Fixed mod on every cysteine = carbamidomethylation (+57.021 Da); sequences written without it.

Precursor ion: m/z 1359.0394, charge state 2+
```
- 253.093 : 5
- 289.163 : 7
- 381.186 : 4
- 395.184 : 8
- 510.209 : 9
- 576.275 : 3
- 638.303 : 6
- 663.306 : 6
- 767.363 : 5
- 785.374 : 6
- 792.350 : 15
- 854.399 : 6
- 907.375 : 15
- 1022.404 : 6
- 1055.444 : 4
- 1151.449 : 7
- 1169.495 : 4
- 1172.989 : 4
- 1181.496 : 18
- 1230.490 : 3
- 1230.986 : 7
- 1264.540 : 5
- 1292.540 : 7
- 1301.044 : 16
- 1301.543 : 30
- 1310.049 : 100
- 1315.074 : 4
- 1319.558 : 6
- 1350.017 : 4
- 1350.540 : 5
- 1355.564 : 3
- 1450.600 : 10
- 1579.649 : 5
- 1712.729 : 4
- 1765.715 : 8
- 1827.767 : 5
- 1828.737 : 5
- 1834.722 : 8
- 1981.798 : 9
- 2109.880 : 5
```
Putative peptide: WAHDKFS[Phospho]GEEGEIEDDESGTENR 0.99
PTMs: phosphorylation on S7; Calculated monoisotopic mass: 2716.0562 Da; Mass error: +3.0 ppm; Intensity explained: 82%; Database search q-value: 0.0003; Protein match: Thyroid hormone receptor-associated protein 3 (THRAP3, Q9Y2W1); Taxon: Homo sapiens
Annotated peaks: [(253.09, "int HD"), (289.16, "y2"), (381.19, "int HDK"), (395.18, "b3"), (510.21, "b4"), (576.28, "y5"), (638.30, "b5"), (663.31, "y6"), (767.36, "b6-H2O"), (785.37, "b6"), (792.35, "y7"), (854.40, "b7-H3PO4"), (907.38, "y8"), (1022.40, "y9"), (1055.44, "y19-H3PO4 2+"), (1151.45, "y10"), (1169.50, "b10-H3PO4"), (1181.50, "y21-H3PO4 2+"), (1230.49, "y21 2+"), (1230.99, "y21 2+ isotope"), (1264.54, "y11"), (1310.05, "precursor-H3PO4 2+"), (1350.02, "precursor-H2O 2+"), (1350.54, "precursor-NH3 2+"), (1355.56, "b12-H3PO4"), (1450.60, "y13"), (1579.65, "y14"), (1712.73, "b15-H3PO4"), (1765.72, "y16"), (1827.77, "b16-H3PO4"), (1834.72, "y17-H3PO4"), (1981.80, "y18-H3PO4"), (2109.88, "y19-H3PO4")]

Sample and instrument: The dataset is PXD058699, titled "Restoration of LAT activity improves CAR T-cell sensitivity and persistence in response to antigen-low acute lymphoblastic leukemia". Sample: Homo sapiens. Experimental condition: strain: Jurkat (CD22BBz CAR clone) co-incubated with NALM6; material: cells; time: 15 min co-incubation; extract: phosphopeptides (TiO2 and Fe-NTA enrichment); fraction: high pH fraction 6. enzyme=trypsin. Recorded with HCD fragmentation (instrument: Q Exactive HF-X).